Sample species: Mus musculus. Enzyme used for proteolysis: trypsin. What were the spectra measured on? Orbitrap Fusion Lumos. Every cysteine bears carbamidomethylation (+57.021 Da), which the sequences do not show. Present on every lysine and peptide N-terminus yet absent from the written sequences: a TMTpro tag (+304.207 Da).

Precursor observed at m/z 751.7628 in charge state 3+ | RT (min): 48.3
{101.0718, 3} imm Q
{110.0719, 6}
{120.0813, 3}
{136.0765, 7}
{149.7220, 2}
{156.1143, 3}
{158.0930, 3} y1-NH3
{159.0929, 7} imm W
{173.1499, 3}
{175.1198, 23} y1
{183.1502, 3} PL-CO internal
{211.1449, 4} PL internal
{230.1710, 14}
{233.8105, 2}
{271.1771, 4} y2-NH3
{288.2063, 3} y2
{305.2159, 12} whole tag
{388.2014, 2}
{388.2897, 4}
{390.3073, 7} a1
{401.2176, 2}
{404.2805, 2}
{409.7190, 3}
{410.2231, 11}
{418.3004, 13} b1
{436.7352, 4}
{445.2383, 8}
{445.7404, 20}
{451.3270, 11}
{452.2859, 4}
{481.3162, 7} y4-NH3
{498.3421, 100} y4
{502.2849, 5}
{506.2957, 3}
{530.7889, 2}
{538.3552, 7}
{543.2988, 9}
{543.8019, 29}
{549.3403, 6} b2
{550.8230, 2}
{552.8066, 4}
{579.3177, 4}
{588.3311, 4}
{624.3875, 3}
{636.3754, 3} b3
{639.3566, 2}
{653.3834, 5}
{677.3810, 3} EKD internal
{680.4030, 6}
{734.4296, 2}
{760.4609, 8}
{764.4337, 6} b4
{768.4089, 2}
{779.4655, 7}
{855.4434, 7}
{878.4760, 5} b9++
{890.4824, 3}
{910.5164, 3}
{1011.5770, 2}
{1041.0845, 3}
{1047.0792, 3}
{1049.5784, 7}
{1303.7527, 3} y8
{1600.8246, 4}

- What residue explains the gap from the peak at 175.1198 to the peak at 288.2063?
  A gap of 113.0865 fits leucine or isoleucine (L/I), residue mass 113.0841.

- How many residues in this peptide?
  Peptide length = 13 residues.

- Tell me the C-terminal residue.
  Arginine (R)

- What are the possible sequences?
  IMSQWEEKDPLLR
Est. probability: 0.99
Also possible: none found